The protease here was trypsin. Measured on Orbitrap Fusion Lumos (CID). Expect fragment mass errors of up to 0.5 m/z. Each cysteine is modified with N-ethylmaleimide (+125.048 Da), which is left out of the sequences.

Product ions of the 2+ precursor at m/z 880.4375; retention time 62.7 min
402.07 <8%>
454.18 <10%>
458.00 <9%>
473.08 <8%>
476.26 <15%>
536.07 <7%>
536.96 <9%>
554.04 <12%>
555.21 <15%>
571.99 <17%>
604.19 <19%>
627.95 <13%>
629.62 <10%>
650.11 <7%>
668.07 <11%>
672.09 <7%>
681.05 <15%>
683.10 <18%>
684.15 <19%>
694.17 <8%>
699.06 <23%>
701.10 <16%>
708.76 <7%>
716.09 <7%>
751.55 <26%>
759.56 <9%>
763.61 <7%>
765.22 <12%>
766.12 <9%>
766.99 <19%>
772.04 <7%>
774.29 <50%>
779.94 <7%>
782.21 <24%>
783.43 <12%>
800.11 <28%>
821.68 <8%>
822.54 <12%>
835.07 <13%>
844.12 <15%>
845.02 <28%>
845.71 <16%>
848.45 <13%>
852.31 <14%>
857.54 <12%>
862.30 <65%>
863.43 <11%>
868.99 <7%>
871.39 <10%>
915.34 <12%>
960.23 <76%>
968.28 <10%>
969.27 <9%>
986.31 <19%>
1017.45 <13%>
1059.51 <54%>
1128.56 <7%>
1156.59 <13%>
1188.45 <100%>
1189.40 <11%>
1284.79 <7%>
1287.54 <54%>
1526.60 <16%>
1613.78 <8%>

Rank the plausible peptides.
1. TGENAVEVDAGLQELSK (0.99)

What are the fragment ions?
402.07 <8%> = b4
454.18 <10%> = n/a
458.00 <9%> = n/a
473.08 <8%> = b5
476.26 <15%> = y4
536.07 <7%> = n/a
536.96 <9%> = n/a
554.04 <12%> = b6-H2O
555.21 <15%> = b6-NH3
571.99 <17%> = b6
604.19 <19%> = y5
627.95 <13%> = n/a
629.62 <10%> = n/a
650.11 <7%> = n/a
668.07 <11%> = n/a
672.09 <7%> = n/a
681.05 <15%> = n/a
683.10 <18%> = b7-H2O
684.15 <19%> = b7-NH3
694.17 <8%> = n/a
699.06 <23%> = n/a
701.10 <16%> = b7
708.76 <7%> = n/a
716.09 <7%> = n/a
751.55 <26%> = n/a
759.56 <9%> = n/a
763.61 <7%> = n/a
765.22 <12%> = n/a
766.12 <9%> = n/a
766.99 <19%> = n/a
772.04 <7%> = n/a
774.29 <50%> = y7
779.94 <7%> = n/a
782.21 <24%> = b8-H2O
783.43 <12%> = n/a
800.11 <28%> = b8
821.68 <8%> = n/a
822.54 <12%> = n/a
835.07 <13%> = n/a
844.12 <15%> = n/a
845.02 <28%> = n/a
845.71 <16%> = n/a
848.45 <13%> = n/a
852.31 <14%> = n/a
857.54 <12%> = n/a
862.30 <65%> = n/a
863.43 <11%> = n/a
868.99 <7%> = n/a
871.39 <10%> = precursor-H2O^2
915.34 <12%> = b9
960.23 <76%> = y9
968.28 <10%> = b10-H2O
969.27 <9%> = n/a
986.31 <19%> = b10
1017.45 <13%> = n/a
1059.51 <54%> = y10
1128.56 <7%> = a12
1156.59 <13%> = b12
1188.45 <100%> = y11
1189.40 <11%> = y11 iso1
1284.79 <7%> = n/a
1287.54 <54%> = y12
1526.60 <16%> = b15
1613.78 <8%> = b16

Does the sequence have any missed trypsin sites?
The peptide contains none.

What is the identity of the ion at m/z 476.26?
m/z 476.26 is due to y4, that is, the last 4 residues (ELSK), charge 1+.

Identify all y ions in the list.
y4, y5, y7, y9, y10, y11 and y12.

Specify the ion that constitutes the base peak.
That peak, m/z 1188.45, is y11: the last 11 residues (EVDAGLQELSK), charge 1+.